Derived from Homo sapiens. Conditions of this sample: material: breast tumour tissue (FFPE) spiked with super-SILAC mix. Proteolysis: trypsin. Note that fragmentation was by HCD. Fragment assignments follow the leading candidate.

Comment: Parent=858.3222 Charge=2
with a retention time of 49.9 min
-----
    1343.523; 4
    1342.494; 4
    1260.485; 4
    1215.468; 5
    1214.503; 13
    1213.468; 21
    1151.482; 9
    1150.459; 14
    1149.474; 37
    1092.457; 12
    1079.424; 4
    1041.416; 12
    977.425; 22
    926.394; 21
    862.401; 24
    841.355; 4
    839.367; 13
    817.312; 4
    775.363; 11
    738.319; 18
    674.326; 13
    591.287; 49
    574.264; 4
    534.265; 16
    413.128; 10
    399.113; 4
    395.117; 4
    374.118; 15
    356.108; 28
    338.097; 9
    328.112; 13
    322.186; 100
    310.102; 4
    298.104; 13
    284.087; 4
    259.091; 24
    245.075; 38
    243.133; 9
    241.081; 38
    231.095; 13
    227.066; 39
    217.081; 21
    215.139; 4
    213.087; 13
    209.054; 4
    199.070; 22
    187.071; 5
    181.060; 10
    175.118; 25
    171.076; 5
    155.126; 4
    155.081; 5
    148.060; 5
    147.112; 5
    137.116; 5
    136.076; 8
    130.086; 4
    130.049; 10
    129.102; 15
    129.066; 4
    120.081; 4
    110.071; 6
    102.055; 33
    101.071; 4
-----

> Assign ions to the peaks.
322.186 → y2
591.287 → y5
227.066 → b2-H2O
245.075 → b2
241.081 → int(EE-H2O)
1149.474 → y11-CH4SO
102.055 → a1
356.108 → b3-H2O
175.118 → y1
259.091 → int(EE)
862.401 → y8-CH4SO
977.425 → y9-CH4SO
1213.468 → y11
926.394 → y8
217.081 → a2
738.319 → y6
534.265 → y4
374.118 → b3
213.087 → int(PD)
674.326 → y6-CH4SO
839.367 → y7
231.095 → int(EE-CO)
1092.457 → y10-CH4SO
1041.416 → y9
187.071 → int(EG)
155.081 → int(GP)
120.081 → imm. F
574.264 → y5-NH3

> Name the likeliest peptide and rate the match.
EDEEGDDSTM(+15.99)GPDFR (prob. 0.99)

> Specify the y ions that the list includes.
y1, y2, y4, y5, y6, y7, y8, y9 and y11.

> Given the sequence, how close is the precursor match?
The calculated m/z comes out at 858.3205, for an error of +2.0 ppm.

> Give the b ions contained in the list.
b2 and b3.